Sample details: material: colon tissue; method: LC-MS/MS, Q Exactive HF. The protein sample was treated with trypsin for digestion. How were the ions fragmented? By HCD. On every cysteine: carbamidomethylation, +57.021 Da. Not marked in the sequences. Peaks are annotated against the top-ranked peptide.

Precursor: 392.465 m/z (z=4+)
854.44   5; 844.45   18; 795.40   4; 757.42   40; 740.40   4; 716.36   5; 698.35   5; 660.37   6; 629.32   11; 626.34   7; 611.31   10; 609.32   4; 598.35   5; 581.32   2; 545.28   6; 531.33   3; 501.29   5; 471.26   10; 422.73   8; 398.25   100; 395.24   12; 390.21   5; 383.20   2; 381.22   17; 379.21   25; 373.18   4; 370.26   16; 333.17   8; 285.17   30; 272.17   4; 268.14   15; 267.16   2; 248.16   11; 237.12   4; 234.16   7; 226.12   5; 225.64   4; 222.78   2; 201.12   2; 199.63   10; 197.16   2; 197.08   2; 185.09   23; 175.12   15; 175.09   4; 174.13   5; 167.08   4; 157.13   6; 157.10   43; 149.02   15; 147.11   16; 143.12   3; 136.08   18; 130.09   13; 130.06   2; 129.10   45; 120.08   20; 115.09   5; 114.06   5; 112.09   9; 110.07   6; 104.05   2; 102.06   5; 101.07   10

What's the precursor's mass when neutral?
The neutral mass is 1565.831 Da, from (m/z − 1.00728) × 4.

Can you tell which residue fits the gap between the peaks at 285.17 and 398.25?
It works out to 113.08, which fits leucine or isoleucine (L/I) (residue mass 113.08).

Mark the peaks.
m/z 147.11: y1 +K
m/z 660.37: y5
m/z 757.42: y6 +P
m/z 379.21: y6++
m/z 844.45: y7 +S
m/z 422.73: y7++
m/z 471.26: y8++ +P
m/z 285.17: b2 +QR
m/z 398.25: b3 +L
m/z 199.63: b3++
m/z 248.16: b4++ +P
m/z 626.34: b5 +M
m/z 129.10: y1-H2O
m/z 130.09: y1-NH3
m/z 740.40: y6-NH3
m/z 267.16: b2-H2O
m/z 268.14: b2-NH3
m/z 381.22: b3-NH3
m/z 609.32: b5-NH3
m/z 101.07: a1
m/z 370.26: a3
m/z 598.35: a5
m/z 157.10: int PS-CO
m/z 167.08: int PS-H2O
m/z 185.09: int PS
m/z 611.31: int PERLD
m/z 102.06: imm E
m/z 104.05: imm M
m/z 112.09: imm R-NH3

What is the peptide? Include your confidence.
QRLPMPSPERLDK
Estimated confidence: 0.99
Other possibilities: -

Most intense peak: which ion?
m/z: 398.25 | Ion: b3 | Description: the first 3 residues (QRL), charge 1+

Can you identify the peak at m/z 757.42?
For m/z 757.42, the assignment is y6: the last 6 residues (PERLDK), charge 1+.

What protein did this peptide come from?
Large ribosomal subunit protein uL29m (MRPL47, Q9HD33), residues 122 to 134.